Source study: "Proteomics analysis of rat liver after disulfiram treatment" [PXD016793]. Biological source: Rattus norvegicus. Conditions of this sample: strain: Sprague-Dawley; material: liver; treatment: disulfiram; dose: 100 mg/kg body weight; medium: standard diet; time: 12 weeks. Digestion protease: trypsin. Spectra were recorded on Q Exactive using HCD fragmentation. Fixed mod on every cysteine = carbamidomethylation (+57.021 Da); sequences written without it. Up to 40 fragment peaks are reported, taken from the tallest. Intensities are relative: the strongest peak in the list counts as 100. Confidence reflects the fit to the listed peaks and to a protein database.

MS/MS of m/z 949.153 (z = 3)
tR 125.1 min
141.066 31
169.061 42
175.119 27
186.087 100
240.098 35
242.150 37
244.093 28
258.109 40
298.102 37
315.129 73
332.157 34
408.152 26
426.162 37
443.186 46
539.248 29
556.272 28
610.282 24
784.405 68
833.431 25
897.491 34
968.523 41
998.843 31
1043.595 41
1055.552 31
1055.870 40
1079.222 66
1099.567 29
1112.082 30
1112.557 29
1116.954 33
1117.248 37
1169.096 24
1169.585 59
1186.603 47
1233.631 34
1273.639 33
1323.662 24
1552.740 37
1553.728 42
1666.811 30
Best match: YKEWVDQNSPVLLDDPILCDVAKK [low]
Interpreted peaks: 1043.595 is y9, 1273.639 is y11